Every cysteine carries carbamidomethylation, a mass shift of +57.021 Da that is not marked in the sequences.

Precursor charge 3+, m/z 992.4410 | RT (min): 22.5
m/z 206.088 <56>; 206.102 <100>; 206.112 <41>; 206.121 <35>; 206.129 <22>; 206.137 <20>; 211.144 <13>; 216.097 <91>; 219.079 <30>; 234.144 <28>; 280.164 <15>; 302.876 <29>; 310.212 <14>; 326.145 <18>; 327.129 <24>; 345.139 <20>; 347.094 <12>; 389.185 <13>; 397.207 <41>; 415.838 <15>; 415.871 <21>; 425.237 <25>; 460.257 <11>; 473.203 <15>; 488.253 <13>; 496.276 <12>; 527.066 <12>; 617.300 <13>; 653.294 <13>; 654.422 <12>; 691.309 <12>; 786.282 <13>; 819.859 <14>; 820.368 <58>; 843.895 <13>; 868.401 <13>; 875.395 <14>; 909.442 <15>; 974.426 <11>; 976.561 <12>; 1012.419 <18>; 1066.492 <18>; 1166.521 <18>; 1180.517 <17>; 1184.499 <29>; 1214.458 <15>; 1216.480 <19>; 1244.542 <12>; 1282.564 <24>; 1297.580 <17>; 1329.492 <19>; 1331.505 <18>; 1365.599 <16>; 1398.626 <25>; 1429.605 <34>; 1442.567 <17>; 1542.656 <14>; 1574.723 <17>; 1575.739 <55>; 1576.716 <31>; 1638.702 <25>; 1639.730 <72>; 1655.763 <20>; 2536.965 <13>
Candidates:
1. AM(ox)LGVQ(deam)EEDGSWSAVTLSNDHNAQNER (confidence 0.55)
2. AM(ox)LGVQEEDGSWSAVTLSNDHNAQNER as its M+1 isotope (confidence 0.10)
The 1 Da shift has two readings: isotope or deamidation.
Fragment matches (first sequence):
  219.079 b2
  1184.499 y10
  1398.626 y12
  1655.763 y15
  1297.580 y11
  875.395 b8
  389.185 b4
  868.401 y7
  617.300 b6
  488.253 b5
  1244.542 y22(2+)
  691.309 y12-17(2+)
  460.257 a5

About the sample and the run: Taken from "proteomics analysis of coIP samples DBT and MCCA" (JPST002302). The biological material was derived from Mus musculus. Enzyme used for proteolysis: trypsin. Note that the data were acquired on Q Exactive with HCD fragmentation.